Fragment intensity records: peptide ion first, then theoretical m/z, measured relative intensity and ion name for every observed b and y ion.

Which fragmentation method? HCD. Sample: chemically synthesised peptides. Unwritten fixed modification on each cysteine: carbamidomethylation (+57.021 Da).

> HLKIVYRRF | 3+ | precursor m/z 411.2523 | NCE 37
166.086	4963 (y1)
251.150	4937 (b2)
322.187	1105 (y2)
370.714	615 (y5++)
427.256	1371 (y6++)
491.303	8066 (y7++)
547.845	10000 (y8++)
740.420	710 (y5)
853.504	1004 (y6)

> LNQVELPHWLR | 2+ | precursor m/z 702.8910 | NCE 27
175.119	1031 (y1)
228.134	2128 (b2)
288.203	687 (y2)
354.701	253 (y5++)
356.193	4160 (b3)
411.243	172 (y6++)
455.261	1122 (b4)
474.282	1271 (y3)
475.764	124 (y7++)
525.298	266 (y8++)
584.304	1199 (b5)
589.327	1718 (y9++)
611.341	556 (y4)
646.349	1719 (y10++)
697.388	573 (b6)
708.394	10000 (y5)
821.478	3157 (y6)
931.500	356 (b8)
950.521	7051 (y7)
1049.589	3711 (y8)
1117.579	278 (b9)
1177.648	1214 (y9)
1230.663	362 (b10)
1291.691	161 (y10)

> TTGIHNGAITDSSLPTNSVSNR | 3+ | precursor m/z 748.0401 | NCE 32
175.119	213 (y1)
203.103	320 (b2)
289.162	122 (y2)
376.194	572 (y3)
376.688	84 (b8++)
433.230	227 (b9++)
437.723	2095 (y8++)
475.262	406 (y4)
483.754	271 (b10++)
494.265	191 (y9++)
510.267	299 (b5)
541.267	524 (b11++)
562.294	543 (y5)
584.783	176 (b12++)
624.310	279 (b6)
676.337	1232 (y6)
681.331	159 (b7)
752.369	1359 (b8)
777.385	1183 (y7)
865.453	1655 (b9)
874.438	10000 (y8)
966.500	347 (b10)
987.522	431 (y9)
1074.554	245 (y10)
1081.527	521 (b11)
1161.586	183 (y11)
1168.559	172 (b12)
1255.591	479 (b13)
1276.613	104 (y12)
1368.675	294 (b14)

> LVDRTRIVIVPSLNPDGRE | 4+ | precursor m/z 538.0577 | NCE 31
148.060	388 (y1)
287.135	5986 (y5++)
304.162	98 (y2)
344.156	577 (y6++)
361.183	2466 (y3)
371.222	45 (b6++)
444.215	255 (y8++)
450.614	89 (b12+++)
476.210	2659 (y4)
477.298	124 (b8++)
533.840	992 (b9++)
573.263	8315 (y5)
583.374	5098 (b10++)
585.336	131 (b5)
631.901	135 (b11++)
675.417	10000 (b12++)
687.306	927 (y6)
731.959	4851 (b13++)
788.980	2554 (b14++)

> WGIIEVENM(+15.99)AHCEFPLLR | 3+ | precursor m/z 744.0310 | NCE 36
175.119	3445 (y1)
244.108	10000 (b2)
288.203	1515 (y2)
357.192	2595 (b3)
401.287	255 (y3)
498.340	4165 (y4)
536.274	2345 (y8++)
571.792	817 (y9++)
645.408	2986 (y5)
698.387	261 (b6)
702.332	427 (y11++)
766.853	517 (y12++)
774.451	2559 (y6)
816.387	983 (y13++)
934.482	6777 (y7)
1071.540	5127 (y8)
1142.578	2620 (y9)

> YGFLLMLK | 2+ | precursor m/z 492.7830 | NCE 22
147.113	1197 (y1)
221.092	5566 (b2)
260.197	1033 (y2)
368.160	2812 (b3)
382.741	1522 (y6++)
391.237	1660 (y3)
411.251	58 (y7++)
481.245	900 (b4)
504.321	3779 (y4)
594.329	543 (b5)
617.405	5288 (y5)
725.369	543 (b6)
764.474	7646 (y6)
821.495	10000 (y7)
838.453	417 (b7)

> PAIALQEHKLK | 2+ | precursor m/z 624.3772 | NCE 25
147.113	7012 (y1)
169.097	8057 (b2)
260.197	6362 (y2)
282.181	6772 (b3)
353.218	3220 (b4)
430.735	2722 (b8++)
540.332	7109 (y9++)
551.324	4712 (b10++)
782.452	3286 (y6)
895.536	5610 (y7)
966.573	10000 (y8)

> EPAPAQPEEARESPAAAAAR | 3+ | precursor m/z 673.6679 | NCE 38
175.119	1079 (y1)
227.103	476 (b2)
246.156	96 (y2)
298.140	31 (b3)
314.182	97 (y7++)
317.193	160 (y3)
388.230	223 (y4)
395.193	31 (b4)
459.267	233 (y5)
500.270	88 (y10++)
530.305	179 (y6)
535.789	1611 (y11++)
600.310	1085 (y12++)
627.357	714 (y7)
664.831	371 (y13++)
713.358	10000 (y14++)
777.387	1619 (y15++)
812.906	2388 (y16++)
843.432	545 (y9)
861.432	4221 (y17++)
896.950	1488 (y18++)
945.477	46 (y19++)

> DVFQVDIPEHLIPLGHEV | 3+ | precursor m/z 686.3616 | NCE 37
118.086	87 (y1)
215.103	4919 (b2)
221.108	76 (y4++)
247.129	129 (y2)
326.177	162 (y6++)
362.171	1283 (b3)
384.188	2083 (y3)
441.209	2255 (y4)
490.230	1398 (b4)
507.790	970 (y9++)
554.293	869 (y5)
572.311	379 (y10++)
589.298	175 (b5)
620.838	1400 (y11++)
651.346	10000 (y6)
677.380	525 (y12++)
734.893	84 (y13++)
764.430	1824 (y7)
784.428	187 (y14++)
877.514	590 (y8)
914.462	117 (b8)
1014.573	590 (y9)
1143.616	175 (y10)
1240.668	1231 (y11)
1353.753	126 (y12)
1468.779	162 (y13)
1567.848	81 (y14)

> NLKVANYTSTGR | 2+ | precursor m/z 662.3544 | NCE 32
175.119	321 (y1)
228.134	2085 (b2)
232.140	162 (y2)
333.188	222 (y3)
356.229	1063 (b3)
420.220	489 (y4)
455.298	2935 (b4)
521.268	1315 (y5)
526.335	620 (b5)
548.791	5195 (y10++)
605.333	892 (y11++)
640.378	122 (b6)
684.331	1472 (y6)
798.374	3035 (y7)
803.441	89 (b7)
869.411	10000 (y8)
904.489	67 (b8)
968.480	9951 (y9)
1096.575	2869 (y10)

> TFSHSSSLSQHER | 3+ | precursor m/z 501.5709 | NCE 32
175.119	2377 (y1)
249.123	2610 (b2)
304.162	1750 (y2)
328.659	2742 (y5++)
336.155	364 (b3)
367.659	336 (b7++)
385.201	507 (y6++)
428.717	1154 (y7++)
441.220	5352 (y3)
472.233	1075 (y8++)
473.214	550 (b4)
515.749	3428 (y9++)
569.279	2832 (y4)
584.279	4604 (y10++)
627.795	10000 (y11++)
647.278	450 (b6)
656.311	5220 (y5)
701.329	1281 (y12++)
734.310	1500 (b7)
769.395	906 (y6)
847.394	422 (b8)
856.427	776 (y7)
934.427	482 (b9)
943.459	1245 (y8)
1030.491	2725 (y9)